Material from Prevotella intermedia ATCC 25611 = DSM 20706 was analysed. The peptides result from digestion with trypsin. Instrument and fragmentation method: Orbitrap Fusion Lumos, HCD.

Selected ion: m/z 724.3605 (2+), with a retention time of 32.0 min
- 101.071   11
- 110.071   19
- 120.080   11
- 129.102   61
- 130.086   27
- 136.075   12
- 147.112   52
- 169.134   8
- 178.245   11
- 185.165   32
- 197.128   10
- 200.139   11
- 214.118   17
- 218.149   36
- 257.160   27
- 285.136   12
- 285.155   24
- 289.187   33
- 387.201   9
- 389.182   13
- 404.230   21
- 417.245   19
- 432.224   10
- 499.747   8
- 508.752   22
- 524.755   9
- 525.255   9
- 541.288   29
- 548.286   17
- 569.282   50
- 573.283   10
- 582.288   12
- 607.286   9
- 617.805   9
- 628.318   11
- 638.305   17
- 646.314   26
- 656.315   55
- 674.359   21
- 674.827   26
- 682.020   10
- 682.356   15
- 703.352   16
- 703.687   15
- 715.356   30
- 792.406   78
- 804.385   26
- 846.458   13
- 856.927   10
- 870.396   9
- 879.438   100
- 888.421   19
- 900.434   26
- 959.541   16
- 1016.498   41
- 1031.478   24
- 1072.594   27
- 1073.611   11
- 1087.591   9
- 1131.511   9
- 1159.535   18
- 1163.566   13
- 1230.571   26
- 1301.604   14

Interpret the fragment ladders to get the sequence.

The precursor's neutral mass is 1446.706 Da, given m/z 724.3605 and charge 2+.

Series: y; read from: C-terminus; start: water plus a proton (19.018):
y1 147.112: +128.094 = K
y2 218.149: +71.037 = A
y3 289.187: +71.038 = A
y4 417.245: +128.058 = Q
y5 548.286: +131.041 = M
y7 792.406: +244.120 = a gap, perhaps F + P, or L/I + M
y8 879.438: +87.032 = S
y9 1016.498: +137.060 = H
y10 1163.566: +147.068 = F
Whole peptide (MH+) minus the last y ion: 284.15 = a gap, perhaps Q + R

Starting from a proton (1.007), the b series reads from the N-terminus:
b? 214.118: +213.111 = a gap, perhaps G + R, or N + V
b? 285.155: +71.037 = A
b? 432.224: +147.069 = F
b? 569.282: +137.058 = H
b? 656.315: +87.033 = S
b? 900.434: +244.119 = a gap, perhaps F + P, or L/I + M
b? 1031.478: +131.044 = M
b? 1159.535: +128.057 = Q
b? 1230.571: +71.036 = A
b? 1301.604: +71.033 = A
Subtracting water and the last b ion from MH+: 128.10 = K

These steps get as far as <213.111>AFHS<244.119>MQAAK, leaving the gaps open.

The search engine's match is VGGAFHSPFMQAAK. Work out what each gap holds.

213.111: VGG, 213.111 by calculation
244.119: PF, 244.121 by calculation
The peptide's calculated mass is 1446.708 Da.

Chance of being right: 0.99
Fragment matches: imm. Q at 101.071, imm. H at 110.071, imm. F at 120.080, a2 at 129.102, y1-NH3 at 130.086, y1 at 147.112, y2-H2O at 200.139, b3 at 214.118, y2 at 218.149, a4 at 257.160, int FH at 285.136, b4 at 285.155, y3 at 289.187, a5 at 404.230, y4 at 417.245, b5 at 432.224, y9-H2O++ at 499.747, y9++ at 508.752, a6 at 541.288, y5 at 548.286, b6 at 569.282, y10-H2O++ at 573.283, y10++ at 582.288, y11++ at 617.805, a7 at 628.318, b7-H2O at 638.305, y12++ at 646.314, b7 at 656.315, y13++ at 674.827, p-H2O++ at 715.356, y7 at 792.406, y8 at 879.438, b9 at 900.434, y9 at 1016.498, b10 at 1031.478, b11 at 1159.535, y10 at 1163.566, b12 at 1230.571, b13 at 1301.604